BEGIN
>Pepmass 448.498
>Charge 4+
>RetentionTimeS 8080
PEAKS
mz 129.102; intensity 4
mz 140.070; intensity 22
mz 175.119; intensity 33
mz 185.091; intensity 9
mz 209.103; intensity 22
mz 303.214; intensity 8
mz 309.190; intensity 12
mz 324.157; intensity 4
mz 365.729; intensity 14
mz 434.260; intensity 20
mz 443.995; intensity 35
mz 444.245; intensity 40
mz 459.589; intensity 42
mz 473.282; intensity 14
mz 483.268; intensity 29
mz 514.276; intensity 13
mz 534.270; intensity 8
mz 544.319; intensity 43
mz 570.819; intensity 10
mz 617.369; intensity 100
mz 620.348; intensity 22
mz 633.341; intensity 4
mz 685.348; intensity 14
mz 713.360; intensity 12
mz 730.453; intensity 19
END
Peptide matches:
* ETLAHVIC(+57.02)HIGGSLKR, 99%
Modified residues: carbamidomethylation on C8
Theoretical neutral mass: 1789.9621 Da
Intensity explained: 78%
Bonds covered: 10 of 15
Species: Pseudomonas putida
Observed mass: 1789.963 Da
Residues whose order the peaks leave open: E1-L3, G11-L14
Assignments:
y1	175.12
internal AH	209.10
y2	303.21
y6²⁺	309.19
y7²⁺	365.73
y8²⁺	434.26
parent-H2O⁴⁺	444.00
parent-NH3⁴⁺	444.25
y12³⁺	459.59
y13³⁺	483.27
y9²⁺	514.28
b5-H2O	534.27
y10²⁺	570.82
y6	617.37
y11²⁺	620.35
b6-H2O	633.34
y7	730.45

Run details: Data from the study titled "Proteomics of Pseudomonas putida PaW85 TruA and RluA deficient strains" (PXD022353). The sample comes from Pseudomonas putida KT2440. Conditions of this sample: strain: PaW85 (KT2440 isogenic); material: whole cells; genotype: wild type; medium: M9 glucose + casamino acids; time: mid-log phase. Enzyme: trypsin. MS instrument: LTQ Orbitrap XL.